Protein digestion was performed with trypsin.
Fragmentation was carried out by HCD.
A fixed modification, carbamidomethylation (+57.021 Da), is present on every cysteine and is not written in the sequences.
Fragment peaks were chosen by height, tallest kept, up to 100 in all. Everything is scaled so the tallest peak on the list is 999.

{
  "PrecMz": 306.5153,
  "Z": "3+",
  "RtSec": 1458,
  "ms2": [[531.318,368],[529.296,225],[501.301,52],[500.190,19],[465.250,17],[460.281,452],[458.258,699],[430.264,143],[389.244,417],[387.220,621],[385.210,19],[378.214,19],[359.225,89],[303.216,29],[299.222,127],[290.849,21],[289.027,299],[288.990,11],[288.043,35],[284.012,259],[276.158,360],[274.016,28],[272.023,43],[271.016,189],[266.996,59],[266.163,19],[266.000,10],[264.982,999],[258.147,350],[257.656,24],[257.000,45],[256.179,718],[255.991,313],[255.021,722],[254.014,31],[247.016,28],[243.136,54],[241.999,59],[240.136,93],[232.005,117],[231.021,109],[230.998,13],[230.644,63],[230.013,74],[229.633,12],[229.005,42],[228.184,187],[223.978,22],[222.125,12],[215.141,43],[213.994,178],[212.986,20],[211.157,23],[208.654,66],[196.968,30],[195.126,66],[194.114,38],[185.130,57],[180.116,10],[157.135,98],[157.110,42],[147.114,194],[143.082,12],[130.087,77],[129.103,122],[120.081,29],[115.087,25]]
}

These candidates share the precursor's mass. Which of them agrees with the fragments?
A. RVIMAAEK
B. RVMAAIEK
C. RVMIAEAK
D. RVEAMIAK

B, namely RVMAAIEK.

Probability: 99%
Assignments:
147.114	y1
276.158	y2
389.244	y3
195.126	y3++
460.281	y4
230.644	y4++
531.318	y5
266.163	y5++
256.179	b2
387.220	b3
194.114	b3++
458.258	b4
229.633	b4++
529.296	b5
129.103	y1-H2O
130.087	y1-NH3
258.147	y2-H2O
120.081	b2-NH3++
228.184	a2
359.225	a3
430.264	a4
501.301	a5
115.087	internal AA-CO
143.082	internal AA
157.135	internal AI-CO
185.130	internal AI
215.141	internal IE-CO
243.136	internal IE
385.210	internal AAIE